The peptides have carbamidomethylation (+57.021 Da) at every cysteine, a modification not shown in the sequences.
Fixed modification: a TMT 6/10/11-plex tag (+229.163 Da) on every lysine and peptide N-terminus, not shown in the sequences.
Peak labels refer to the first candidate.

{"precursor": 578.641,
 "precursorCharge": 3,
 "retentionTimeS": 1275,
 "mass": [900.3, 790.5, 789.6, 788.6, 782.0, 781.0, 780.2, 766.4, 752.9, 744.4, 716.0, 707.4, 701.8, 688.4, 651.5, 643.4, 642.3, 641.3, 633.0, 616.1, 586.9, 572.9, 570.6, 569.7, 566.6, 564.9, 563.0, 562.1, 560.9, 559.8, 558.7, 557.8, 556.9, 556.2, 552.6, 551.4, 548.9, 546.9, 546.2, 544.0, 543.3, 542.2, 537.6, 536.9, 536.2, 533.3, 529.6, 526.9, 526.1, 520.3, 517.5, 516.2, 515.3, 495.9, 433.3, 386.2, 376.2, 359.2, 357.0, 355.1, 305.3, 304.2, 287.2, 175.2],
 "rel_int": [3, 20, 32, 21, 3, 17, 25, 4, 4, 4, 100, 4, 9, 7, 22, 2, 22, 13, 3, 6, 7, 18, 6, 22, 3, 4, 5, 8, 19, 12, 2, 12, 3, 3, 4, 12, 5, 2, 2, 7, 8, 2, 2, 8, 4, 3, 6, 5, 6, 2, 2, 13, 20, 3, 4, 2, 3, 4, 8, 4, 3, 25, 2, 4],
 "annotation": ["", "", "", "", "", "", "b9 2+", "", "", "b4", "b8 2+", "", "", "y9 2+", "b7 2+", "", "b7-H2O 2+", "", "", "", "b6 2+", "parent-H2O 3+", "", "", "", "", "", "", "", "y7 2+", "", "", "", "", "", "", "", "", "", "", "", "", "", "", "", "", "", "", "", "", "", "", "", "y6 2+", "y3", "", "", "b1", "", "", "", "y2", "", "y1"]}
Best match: EQEQKAEEER (99%)
Chemical formula: C66[13C]8H122N18[15N]2O27; Calculated mass: 1732.8997 Da; Explained intensity: 41%; Source protein: Spliceosome-associated protein CWC15 homolog (Cwc15, Q9JHS9); Position in protein: 148-157; Protein's organism: Mus musculus; Measured neutral mass: 1732.901 Da

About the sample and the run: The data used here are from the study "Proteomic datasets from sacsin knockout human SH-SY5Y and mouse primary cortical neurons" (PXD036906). Derived from Mus musculus. Digested with trypsin. Fragmentation technique: CID. The fragment scans are low resolution (about ±0.5 m/z).